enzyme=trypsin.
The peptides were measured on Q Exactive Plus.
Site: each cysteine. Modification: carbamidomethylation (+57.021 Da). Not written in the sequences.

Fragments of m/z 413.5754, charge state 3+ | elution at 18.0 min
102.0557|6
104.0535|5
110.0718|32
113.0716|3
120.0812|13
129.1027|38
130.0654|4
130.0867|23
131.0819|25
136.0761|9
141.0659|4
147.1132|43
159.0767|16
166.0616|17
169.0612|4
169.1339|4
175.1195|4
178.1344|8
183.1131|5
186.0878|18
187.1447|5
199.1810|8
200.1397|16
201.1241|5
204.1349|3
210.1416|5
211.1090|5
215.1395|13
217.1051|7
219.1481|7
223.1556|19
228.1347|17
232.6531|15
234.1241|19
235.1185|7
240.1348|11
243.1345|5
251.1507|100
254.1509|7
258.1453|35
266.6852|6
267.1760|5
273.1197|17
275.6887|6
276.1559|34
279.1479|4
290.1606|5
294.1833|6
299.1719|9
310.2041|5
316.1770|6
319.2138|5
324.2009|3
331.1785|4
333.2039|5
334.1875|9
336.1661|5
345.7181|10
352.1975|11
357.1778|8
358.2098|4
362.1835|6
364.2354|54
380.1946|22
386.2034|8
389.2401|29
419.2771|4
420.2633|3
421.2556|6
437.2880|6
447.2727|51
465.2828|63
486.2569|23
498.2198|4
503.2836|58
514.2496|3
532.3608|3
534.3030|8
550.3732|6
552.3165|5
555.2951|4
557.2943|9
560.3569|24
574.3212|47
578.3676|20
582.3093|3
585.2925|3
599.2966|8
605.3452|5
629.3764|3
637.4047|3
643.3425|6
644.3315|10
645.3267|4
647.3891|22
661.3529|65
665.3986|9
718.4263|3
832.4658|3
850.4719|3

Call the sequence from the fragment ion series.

Precursor record: m/z 413.5754 | charge 3+ | neutral mass 1237.704 Da.

Stepping through the y ions from the C-terminus, beginning from water plus a proton (19.018):
y1 147.1132: +128.0954 = K
y2 276.1559: +129.0427 = E
y3 389.2401: +113.0842 = L/I
y4 503.2836: +114.0435 = N
y5 574.3212: +71.0376 = A
y6 661.3529: +87.0317 = S
From the end of the y ladder to the whole peptide (MH+): 577.36 = a gap, left open

b ladder, starting at 1.007 for a proton, read from the N-terminus:
b2 251.1507: +250.1434 = a gap that could be H + L/I
b3 364.2354: +113.0847 = L/I
b4 465.2828: +101.0474 = T
b5 578.3676: +113.0848 = L/I
b6 665.3986: +87.0310 = S
b8 850.4719: +185.0733 = a gap that could be A + N, or G + Q
From the final b ion to the whole peptide (MH+ minus water): 370.23 = a gap, left open

Reading, N- to C-terminus: [250.1434]LTLSANLEK (unresolved stretches are given as masses). I and L are not distinguished.

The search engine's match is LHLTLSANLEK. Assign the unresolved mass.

250.1434: LH, 250.143 by calculation
The whole peptide comes to 1237.703 Da, against 1237.704 measured.

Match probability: 0.99
Marked peaks:
- 251.1507: b_2
- 661.3529: y_6
- 465.2828: b_4
- 503.2836: y_4
- 364.2354: b_3
- 447.2727: b_4-H2O
- 574.3212: y_5
- 147.1132: y_1
- 129.1027: y_1-H2O
- 258.1453: y_2-H2O
- 276.1559: y_2
- 110.0718: immonium H
- 389.2401: y_3
- 131.0819: int(SA-CO)
- 560.3569: b_5-H2O
- 486.2569: y_4-NH3
- 130.0867: y_1-NH3
- 647.3891: b_6-H2O
- 578.3676: b_5
- 223.1556: a_2
- 186.0878: int(AN)
- 228.1347: int(NL)
- 273.1197: int(SAN)
- 159.0767: int(SA)
- 200.1397: int(NL-CO)
- 215.1395: int(LT)
- 352.1975: int(HLT)
- 644.3315: y_6-NH3
- 334.1875: int(HLT-H2O)
- 299.1719: int(ANL)
- 665.3986: b_6
- 557.2943: y_5-NH3
- 357.1778: int(NLE)
- 386.2034: int(LSAN)
- 643.3425: y_6-H2O
- 102.0557: immonium E
- 550.3732: a_5
- 437.2880: a_4
- 243.1345: int(LE)
- 333.2039: b_6^2+
- 201.1241: int(LS)
- 187.1447: int(LT-CO)
- 183.1131: int(LS-H2O)
- 141.0659: int(SA-H2O)
- 279.1479: y_5-NH3^2+
- 331.1785: y_6^2+
- 850.4719: b_8
- 324.2009: b_6-H2O^2+
- 718.4263: b_7-H2O
- 832.4658: b_8-H2O
- 637.4047: a_6